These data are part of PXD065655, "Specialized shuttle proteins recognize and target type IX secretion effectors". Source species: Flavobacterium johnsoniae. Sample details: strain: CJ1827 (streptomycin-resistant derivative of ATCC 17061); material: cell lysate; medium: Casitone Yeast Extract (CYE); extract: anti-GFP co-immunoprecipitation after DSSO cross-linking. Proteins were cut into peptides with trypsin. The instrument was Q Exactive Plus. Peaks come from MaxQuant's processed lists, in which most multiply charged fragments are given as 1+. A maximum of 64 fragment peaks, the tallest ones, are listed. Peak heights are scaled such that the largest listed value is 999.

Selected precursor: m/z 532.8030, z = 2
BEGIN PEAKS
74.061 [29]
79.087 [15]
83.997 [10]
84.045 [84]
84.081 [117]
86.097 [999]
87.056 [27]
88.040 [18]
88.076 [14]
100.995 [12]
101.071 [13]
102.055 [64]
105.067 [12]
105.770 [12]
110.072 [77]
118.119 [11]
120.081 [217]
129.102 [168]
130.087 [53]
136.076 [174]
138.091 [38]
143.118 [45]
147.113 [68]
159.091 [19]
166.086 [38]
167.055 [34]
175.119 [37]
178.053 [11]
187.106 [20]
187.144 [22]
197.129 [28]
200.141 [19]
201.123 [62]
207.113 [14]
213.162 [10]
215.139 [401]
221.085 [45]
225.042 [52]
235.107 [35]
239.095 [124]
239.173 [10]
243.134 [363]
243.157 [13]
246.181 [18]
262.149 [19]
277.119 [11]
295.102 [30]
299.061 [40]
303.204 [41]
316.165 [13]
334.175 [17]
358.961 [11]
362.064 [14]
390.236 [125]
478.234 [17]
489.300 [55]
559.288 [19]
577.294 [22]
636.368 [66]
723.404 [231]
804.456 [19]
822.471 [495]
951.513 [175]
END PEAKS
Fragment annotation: 84.045 -> imm(E-H2O); 84.081 -> imm(K-NH3); 86.097 -> imm(L/I); 102.055 -> imm(E); 120.081 -> imm(F); 129.102 -> y1-H2O; 130.087 -> y1-NH3; 147.113 -> y1; 187.106 -> internal VS; 207.113 -> internal SF-CO; 215.139 -> a2; 235.107 -> internal SF; 243.134 -> b2; 246.181 -> y2; 303.204 -> y3; 316.165 -> internal VSF-H2O; 334.175 -> internal VSF; 390.236 -> y4; 489.300 -> y5; 636.368 -> y6; 723.404 -> y7; 804.456 -> y8-H2O; 822.471 -> y8; 951.513 -> y9
First choice: IEVSFVSGVK
Reliability: very high
Other contenders: none
Elemental formula: C49H81N11O15
Precursor error: +0.1 ppm
Share of listed intensity explained: 76%
From protein: Uncharacterized protein (Fjoh_0705, A5FM30)
Protein positions: 117-126
Species: Flavobacterium johnsoniae
Neutral mass: 1063.591 Da
Order taken from the database: none